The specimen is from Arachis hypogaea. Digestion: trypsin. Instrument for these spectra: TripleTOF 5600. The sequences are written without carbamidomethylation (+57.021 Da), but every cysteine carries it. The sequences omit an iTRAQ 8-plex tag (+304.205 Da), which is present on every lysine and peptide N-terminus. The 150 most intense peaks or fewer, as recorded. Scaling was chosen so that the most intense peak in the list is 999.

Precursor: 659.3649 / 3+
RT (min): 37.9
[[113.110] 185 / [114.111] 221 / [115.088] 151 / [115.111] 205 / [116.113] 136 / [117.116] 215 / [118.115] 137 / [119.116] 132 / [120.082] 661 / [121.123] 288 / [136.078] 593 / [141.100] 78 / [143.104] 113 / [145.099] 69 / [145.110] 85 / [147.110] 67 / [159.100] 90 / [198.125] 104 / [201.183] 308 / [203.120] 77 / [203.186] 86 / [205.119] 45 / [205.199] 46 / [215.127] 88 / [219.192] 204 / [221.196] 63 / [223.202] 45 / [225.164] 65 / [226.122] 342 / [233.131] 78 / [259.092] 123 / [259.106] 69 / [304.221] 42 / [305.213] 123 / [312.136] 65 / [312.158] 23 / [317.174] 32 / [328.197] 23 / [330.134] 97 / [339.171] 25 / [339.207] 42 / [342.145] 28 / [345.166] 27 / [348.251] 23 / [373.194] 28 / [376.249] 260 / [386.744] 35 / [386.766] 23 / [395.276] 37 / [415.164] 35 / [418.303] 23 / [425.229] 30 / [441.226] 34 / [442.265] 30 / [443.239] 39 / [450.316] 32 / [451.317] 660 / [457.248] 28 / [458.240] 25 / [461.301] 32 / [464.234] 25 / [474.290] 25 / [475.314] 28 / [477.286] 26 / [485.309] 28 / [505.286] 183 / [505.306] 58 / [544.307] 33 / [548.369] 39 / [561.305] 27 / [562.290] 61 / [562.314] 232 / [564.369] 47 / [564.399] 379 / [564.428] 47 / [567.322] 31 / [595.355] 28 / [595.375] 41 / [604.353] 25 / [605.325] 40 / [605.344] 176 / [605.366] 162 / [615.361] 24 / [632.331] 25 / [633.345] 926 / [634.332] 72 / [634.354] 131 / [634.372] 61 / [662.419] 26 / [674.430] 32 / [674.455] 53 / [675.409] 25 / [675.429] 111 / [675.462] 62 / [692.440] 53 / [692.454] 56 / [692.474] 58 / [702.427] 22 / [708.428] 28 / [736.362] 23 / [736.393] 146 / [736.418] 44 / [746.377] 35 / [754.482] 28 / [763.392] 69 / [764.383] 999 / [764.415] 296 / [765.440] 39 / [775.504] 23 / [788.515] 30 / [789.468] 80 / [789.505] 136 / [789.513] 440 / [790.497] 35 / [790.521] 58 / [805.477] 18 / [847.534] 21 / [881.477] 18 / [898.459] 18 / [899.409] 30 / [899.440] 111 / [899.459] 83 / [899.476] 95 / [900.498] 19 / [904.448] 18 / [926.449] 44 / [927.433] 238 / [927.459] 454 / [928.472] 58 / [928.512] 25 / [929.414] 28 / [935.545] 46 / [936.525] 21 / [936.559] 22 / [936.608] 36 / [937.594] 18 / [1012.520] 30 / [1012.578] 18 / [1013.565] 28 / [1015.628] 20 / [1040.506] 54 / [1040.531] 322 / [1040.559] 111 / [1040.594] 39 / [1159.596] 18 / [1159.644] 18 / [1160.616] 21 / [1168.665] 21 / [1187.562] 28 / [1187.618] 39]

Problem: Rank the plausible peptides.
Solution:
1. AEGAMYLFPQIK - near certain, 99%

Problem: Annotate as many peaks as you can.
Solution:
- 451.317: y1+
- 564.399: y2+
- 692.454: y3+
- 789.513: y4+
- 736.418: y10++
- 376.249: b1+
- 505.286: b2+
- 562.314: b3+
- 633.345: b4+
- 764.383: b5+
- 927.459: b6+
- 1040.531: b7+
- 1187.618: b8+
- 675.429: y3-NH3+
- 386.744: y4-NH3++
- 544.307: b3-H2O+
- 746.377: b5-H2O+
- 348.251: a1+
- 736.393: a5+
- 899.459: a6+
- 136.078: immonium Y
- 305.213: whole tag
- 113.110: reporter ion
- 114.111: reporter ion
- 115.111: reporter ion
- 116.113: reporter ion
- 117.116: reporter ion
- 118.115: reporter ion
- 119.116: reporter ion
- 634.354: b4+ isotope
- 790.521: y4+ isotope

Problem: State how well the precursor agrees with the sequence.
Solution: Error in ppm: -16.9 (calculated m/z 659.3760).

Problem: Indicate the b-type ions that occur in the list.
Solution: b1, b2, b3, b4, b5, b6, b7 and b8.

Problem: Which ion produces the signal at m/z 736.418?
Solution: m/z 736.418 is due to y10++, that is, the last 10 residues (GAMYLFPQIK), charge 2+.

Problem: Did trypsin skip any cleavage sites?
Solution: Missed sites: 0.